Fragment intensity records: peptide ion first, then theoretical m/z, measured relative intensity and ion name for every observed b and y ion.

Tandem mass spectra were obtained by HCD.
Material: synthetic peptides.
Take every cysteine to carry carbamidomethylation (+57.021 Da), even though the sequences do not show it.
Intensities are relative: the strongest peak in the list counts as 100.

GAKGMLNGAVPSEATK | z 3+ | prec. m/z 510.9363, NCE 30
> 129.066 1 [b2];
> 147.113 7 [y1];
> 248.160 4 [y2];
> 316.666 29 [y6++];
> 319.198 5 [y3];
> 336.679 1 [b7++];
> 365.189 10 [b8++];
> 400.708 2 [b9++];
> 430.230 1 [y9++];
> 445.223 5 [b5];
> 448.240 2 [y4];
> 535.272 7 [y5];
> 558.307 5 [b6];
> 632.325 100 [y6];
> 672.350 9 [b7];
> 729.371 14 [b8];
> 731.393 13 [y7];
> 800.408 26 [b9];
> 859.452 3 [y9];
> 899.477 4 [b10]

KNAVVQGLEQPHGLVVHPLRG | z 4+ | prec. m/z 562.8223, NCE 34
> 221.642 14 [y4++];
> 232.140 3 [y2];
> 243.145 4 [b2];
> 256.663 2 [b5++];
> 290.172 8 [y5++];
> 314.182 6 [b3];
> 339.706 2 [y6++];
> 345.224 5 [y3];
> 349.203 5 [b7++];
> 362.217 7 [y10+++];
> 394.568 13 [y11+++];
> 405.745 2 [b8++];
> 413.251 15 [b4];
> 442.277 100 [y4];
> 470.267 2 [b9++];
> 474.293 7 [y9++];
> 512.319 19 [b5];
> 536.970 3 [y15+++];
> 542.822 26 [y10++];
> 579.336 27 [y5];
> 591.349 40 [y11++];
> 640.378 6 [b6];
> 678.405 15 [y6];
> 679.862 4 [b13++];
> 697.399 21 [b7];
> 707.396 3 [y20+++];
> 719.899 14 [y13++];
> 736.404 13 [b14++];
> 776.441 5 [y14++];
> 777.473 18 [y7];
> 785.939 13 [b15++];
> 804.952 32 [y15++];
> 810.483 9 [b8];
> 835.473 10 [b16++];
> 868.981 5 [y16++];
> 890.557 6 [y8];
> 918.516 9 [y17++];
> 939.526 7 [b9];
> 947.578 23 [y9];
> 1067.584 5 [b10];
> 1084.637 6 [y10];
> 1164.637 2 [b11];
> 1181.690 10 [y11]

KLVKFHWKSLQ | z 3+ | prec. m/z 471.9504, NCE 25
> 147.076 41 [y1];
> 242.186 3 [b2];
> 260.160 5 [y2];
> 377.242 10 [b6++];
> 399.716 7 [y6++];
> 470.282 4 [b7++];
> 473.251 5 [y7++];
> 475.287 6 [y4];
> 534.329 4 [b8++];
> 537.298 8 [y8++];
> 586.832 56 [y9++];
> 634.387 28 [b10++];
> 643.374 100 [y10++];
> 661.367 20 [y5];
> 798.426 7 [y6];
> 939.556 4 [b7];
> 945.494 5 [y7]

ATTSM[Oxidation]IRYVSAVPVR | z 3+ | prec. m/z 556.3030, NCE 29
> 173.092 14 [b2];
> 175.119 4 [y1];
> 186.124 3 [y3++];
> 235.658 1 [y4++];
> 274.187 1 [y2];
> 314.692 1 [y6++];
> 361.172 1 [b4];
> 371.240 24 [y3];
> 389.200 1 [b7++];
> 470.309 6 [y4];
> 470.731 2 [b8++];
> 508.207 1 [b5];
> 520.266 1 [b9++];
> 523.809 8 [y9++];
> 541.346 8 [y5];
> 563.782 1 [b10++];
> 580.351 15 [y10++];
> 628.378 33 [y6];
> 653.869 12 [y11++];
> 697.385 45 [y12++];
> 727.446 3 [y7];
> 747.909 100 [y13++];
> 777.392 2 [b7];
> 798.432 10 [y14++];
> 890.509 3 [y8];
> 940.456 3 [b8];
> 1039.524 1 [b9];
> 1126.556 1 [b10];
> 1197.593 1 [b11]

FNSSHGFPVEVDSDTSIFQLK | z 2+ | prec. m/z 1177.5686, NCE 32
> 147.113 10 [y1];
> 260.197 18 [y2];
> 388.255 13 [y3];
> 535.324 49 [y4];
> 573.242 27 [b5];
> 630.263 50 [b6];
> 648.408 11 [y5];
> 735.440 15 [y6];
> 759.828 6 [b14++];
> 777.331 100 [b7];
> 836.488 17 [y7];
> 874.384 8 [b8];
> 959.981 13 [y17++];
> 973.453 20 [b9];
> 1038.547 24 [y9];
> 1102.495 17 [b10];
> 1153.573 23 [y10];
> 1201.564 14 [b11];
> 1252.642 16 [y11];
> 1316.591 16 [b12];
> 1518.650 7 [b14];
> 1577.806 93 [y14];
> 1724.874 7 [y15];
> 1781.896 20 [y16]

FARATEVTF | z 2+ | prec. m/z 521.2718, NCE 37
> 166.086 50 [y1];
> 219.113 1 [b2];
> 267.134 29 [y2];
> 274.153 1 [b5++];
> 338.674 1 [b6++];
> 375.214 5 [b3];
> 438.732 3 [b8++];
> 446.251 1 [b4];
> 547.299 7 [b5];
> 676.341 100 [b6];
> 775.410 31 [b7];
> 823.431 1 [y7];
> 876.457 11 [b8]